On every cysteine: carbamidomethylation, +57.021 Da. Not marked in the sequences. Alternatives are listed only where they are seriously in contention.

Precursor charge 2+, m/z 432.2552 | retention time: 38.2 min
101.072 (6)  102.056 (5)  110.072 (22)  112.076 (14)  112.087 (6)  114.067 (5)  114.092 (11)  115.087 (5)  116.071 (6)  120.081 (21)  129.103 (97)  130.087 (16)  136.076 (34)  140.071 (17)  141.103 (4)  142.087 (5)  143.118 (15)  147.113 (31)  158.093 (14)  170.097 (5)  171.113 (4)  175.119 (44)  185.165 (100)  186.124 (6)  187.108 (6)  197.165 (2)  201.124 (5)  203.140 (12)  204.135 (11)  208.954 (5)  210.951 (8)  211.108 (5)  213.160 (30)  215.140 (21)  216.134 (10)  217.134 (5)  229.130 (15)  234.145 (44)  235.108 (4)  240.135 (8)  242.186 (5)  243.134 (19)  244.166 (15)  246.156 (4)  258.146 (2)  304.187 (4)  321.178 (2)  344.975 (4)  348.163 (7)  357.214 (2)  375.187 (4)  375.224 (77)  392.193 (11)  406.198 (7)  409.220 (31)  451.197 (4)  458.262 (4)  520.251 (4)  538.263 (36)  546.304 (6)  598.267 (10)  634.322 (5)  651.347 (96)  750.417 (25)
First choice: IVIEYAR
Certainty: very strong, 99%
Modified residues: none
Calculated monoisotopic mass: 862.4913 Da
Error: +5.3 ppm
Backbone bonds with an ion: 6 of 6
Protein match: Beta-hexosaminidase (HEXB, F6VE62)
Organism: Equus caballus
Observed mass: 862.496 Da
Residues whose order the peaks leave open: none
Peak labels:
| m/z | ion |
|---|---|
| 102.056 | E immonium |
| 112.087 | R-NH3 immonium |
| 136.076 | Y immonium |
| 158.093 | y1-NH3 |
| 175.119 | y1 |
| 185.165 | a2 |
| 213.160 | b2 |
| 215.140 | internal IE-CO |
| 229.130 | y2-NH3 |
| 235.108 | internal YA |
| 243.134 | internal IE |
| 246.156 | y2 |
| 392.193 | y3-NH3 |
| 406.198 | internal IEY |
| 409.220 | y3 |
| 520.251 | y4-H2O |
| 538.263 | y4 |
| 634.322 | y5-NH3 |
| 651.347 | y5 |
| 750.417 | y6 |

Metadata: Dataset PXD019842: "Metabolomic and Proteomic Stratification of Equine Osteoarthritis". Source organism: Equus caballus. The peptides come from proteins digested with trypsin. Measured on Q Exactive.